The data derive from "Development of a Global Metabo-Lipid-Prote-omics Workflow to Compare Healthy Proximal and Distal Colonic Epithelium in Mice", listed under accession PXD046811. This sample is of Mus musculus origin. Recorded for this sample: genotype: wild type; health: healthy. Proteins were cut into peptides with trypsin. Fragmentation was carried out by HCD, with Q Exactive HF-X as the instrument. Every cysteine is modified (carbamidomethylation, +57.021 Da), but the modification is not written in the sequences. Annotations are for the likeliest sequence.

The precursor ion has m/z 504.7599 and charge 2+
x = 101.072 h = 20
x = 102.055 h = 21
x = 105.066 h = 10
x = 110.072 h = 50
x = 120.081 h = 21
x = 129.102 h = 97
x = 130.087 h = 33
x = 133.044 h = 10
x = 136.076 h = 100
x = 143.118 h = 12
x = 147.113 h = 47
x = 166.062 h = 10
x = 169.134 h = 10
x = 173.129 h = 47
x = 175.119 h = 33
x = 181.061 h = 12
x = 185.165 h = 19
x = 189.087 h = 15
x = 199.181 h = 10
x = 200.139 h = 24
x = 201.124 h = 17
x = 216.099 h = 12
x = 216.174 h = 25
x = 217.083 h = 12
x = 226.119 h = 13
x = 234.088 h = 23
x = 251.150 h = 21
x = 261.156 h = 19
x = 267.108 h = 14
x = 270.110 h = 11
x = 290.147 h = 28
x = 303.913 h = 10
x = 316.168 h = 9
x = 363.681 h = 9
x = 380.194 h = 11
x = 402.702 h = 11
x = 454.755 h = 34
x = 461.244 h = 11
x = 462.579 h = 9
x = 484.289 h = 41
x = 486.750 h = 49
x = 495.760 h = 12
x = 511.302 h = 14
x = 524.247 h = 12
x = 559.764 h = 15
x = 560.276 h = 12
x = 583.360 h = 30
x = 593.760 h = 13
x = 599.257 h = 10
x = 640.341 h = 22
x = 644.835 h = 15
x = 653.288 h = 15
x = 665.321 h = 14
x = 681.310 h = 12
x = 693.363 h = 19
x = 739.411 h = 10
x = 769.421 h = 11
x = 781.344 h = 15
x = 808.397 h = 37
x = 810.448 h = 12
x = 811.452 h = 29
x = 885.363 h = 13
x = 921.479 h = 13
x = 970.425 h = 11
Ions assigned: 101.072 is immonium Q; 102.055 is immonium E; 120.081 is immonium F; 173.129 is a2; 175.119 is y1; 201.124 is b2; 495.760 is prec-H2O++; 560.276 is y4; 808.397 is y6
Peptide matches:
1) TVTFQQER (0.85)
2) anything else (0.15)
Intensity explained: 16%; Protein: Thyroid hormone receptor interactor 11 (Trip11, B2RY51); Observed mass: 1007.505 Da; Stretches of unproven order: T1-V2, T3-F4, Q5-E7